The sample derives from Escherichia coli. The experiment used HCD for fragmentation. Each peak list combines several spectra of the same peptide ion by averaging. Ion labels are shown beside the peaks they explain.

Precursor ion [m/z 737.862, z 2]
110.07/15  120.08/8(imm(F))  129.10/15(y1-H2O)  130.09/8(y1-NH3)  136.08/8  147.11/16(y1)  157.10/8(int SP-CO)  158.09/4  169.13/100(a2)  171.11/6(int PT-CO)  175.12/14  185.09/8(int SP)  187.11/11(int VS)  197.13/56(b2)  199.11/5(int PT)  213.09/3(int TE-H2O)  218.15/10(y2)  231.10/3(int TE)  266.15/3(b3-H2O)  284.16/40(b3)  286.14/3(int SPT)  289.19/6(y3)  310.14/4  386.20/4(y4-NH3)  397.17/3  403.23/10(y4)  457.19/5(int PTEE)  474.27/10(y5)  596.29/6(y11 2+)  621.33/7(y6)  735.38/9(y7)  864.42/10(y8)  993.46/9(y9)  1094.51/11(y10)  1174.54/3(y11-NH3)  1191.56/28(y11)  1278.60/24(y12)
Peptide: PVSPTEENFANAAK
Confidence in the match: 99%
Chemical formula: C64H99N17O23 | Theoretical neutral mass: 1473.7100 Da | Bond coverage: 12 of 13 | From protein: Phosphate-binding protein PstS (pstS, P0AG82) | Order not shown by the fragments: P1-V2